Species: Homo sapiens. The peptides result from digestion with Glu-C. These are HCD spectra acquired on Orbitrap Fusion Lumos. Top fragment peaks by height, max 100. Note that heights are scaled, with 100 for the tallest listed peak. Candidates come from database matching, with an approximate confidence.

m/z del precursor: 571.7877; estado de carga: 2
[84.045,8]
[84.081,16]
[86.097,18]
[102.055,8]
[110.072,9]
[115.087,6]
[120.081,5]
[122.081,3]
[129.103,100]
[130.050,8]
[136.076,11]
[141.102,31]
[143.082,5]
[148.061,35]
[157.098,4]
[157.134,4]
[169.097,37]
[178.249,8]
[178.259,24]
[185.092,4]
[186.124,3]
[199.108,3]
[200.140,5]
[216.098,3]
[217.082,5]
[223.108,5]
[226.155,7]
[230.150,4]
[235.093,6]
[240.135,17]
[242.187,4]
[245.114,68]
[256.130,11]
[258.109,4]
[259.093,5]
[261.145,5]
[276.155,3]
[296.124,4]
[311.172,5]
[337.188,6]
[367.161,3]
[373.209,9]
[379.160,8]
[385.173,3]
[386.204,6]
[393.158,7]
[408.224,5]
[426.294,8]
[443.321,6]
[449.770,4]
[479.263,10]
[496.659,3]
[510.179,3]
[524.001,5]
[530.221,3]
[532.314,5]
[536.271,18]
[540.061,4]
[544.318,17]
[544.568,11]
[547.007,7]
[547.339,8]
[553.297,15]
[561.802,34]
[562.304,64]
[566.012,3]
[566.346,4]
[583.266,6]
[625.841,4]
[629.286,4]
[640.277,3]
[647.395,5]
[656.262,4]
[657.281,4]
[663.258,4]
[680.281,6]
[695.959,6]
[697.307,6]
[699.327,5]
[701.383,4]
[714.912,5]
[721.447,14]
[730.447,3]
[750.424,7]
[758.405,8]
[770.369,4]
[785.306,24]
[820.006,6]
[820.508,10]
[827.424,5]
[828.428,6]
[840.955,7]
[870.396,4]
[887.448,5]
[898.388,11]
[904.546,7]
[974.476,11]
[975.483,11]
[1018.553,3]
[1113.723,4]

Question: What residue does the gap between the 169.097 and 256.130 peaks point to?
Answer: A gap of 87.033 fits serine (S), residue mass 87.032.

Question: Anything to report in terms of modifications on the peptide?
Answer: The answer is no.

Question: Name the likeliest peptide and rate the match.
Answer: APSEGSGALKPE [99%]

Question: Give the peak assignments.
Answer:
mz,ion
84.045,Imm-E-H2O
84.081,Imm-K-NH3
86.097,Imm-L/I
102.055,Imm-E
130.050,y(1)-H2O
141.102,a(2)
148.061,y(1)
169.097,b(2)
216.098,internal SGA
245.114,y(2)
256.130,b(3)
367.161,b(4)-H2O
373.209,y(3)
385.173,b(4)
536.271,y(11)²⁺
629.286,a(8)
657.281,b(8)
701.383,y(7)
758.405,y(8)
770.369,b(9)
887.448,y(9)
974.476,y(10)
975.483,y(10)+i

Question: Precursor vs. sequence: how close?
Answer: The error is -0.6 ppm relative to the theoretical m/z of 571.7880.

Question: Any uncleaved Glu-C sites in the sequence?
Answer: The chain stayed uncut after E4, which makes 1.